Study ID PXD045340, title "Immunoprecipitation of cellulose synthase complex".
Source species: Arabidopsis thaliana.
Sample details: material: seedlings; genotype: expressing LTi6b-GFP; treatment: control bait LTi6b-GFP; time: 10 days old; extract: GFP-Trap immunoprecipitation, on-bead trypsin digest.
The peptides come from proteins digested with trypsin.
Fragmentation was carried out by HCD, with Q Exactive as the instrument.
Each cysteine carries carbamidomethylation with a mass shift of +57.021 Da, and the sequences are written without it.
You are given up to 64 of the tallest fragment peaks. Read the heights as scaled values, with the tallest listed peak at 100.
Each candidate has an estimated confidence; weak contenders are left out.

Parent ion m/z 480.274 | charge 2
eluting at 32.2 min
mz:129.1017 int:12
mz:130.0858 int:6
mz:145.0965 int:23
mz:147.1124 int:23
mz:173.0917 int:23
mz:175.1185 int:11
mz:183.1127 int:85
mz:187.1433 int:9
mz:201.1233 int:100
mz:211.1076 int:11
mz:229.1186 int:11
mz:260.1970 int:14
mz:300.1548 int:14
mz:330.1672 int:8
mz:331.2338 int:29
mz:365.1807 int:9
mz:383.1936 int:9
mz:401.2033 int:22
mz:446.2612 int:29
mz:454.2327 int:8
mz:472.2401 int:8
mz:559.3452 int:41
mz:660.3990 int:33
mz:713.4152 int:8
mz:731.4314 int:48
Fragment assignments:
147.11 → y1 +K
260.20 → y2 +L
331.23 → y3 +A
446.26 → y4 +D
559.35 → y5 +L
660.40 → y6 +T
731.43 → y7 +A
229.12 → b2 +EV
300.15 → b3 +A
401.20 → b4 +T
129.10 → y1-H2O
130.09 → y1-NH3
713.42 → y7-H2O
211.11 → b2-H2O
383.19 → b4-H2O
201.12 → a2
145.10 → int. AT-CO
173.09 → int. AT
330.17 → int. TLD
Putative peptide: EVATLDALK - 0.99
Formula: C42H74N10O15; Theoretical neutral mass: 958.5335 Da; Share of listed intensity explained: 78%; Bond coverage: 7 of 8; Order taken from the database: E1-V2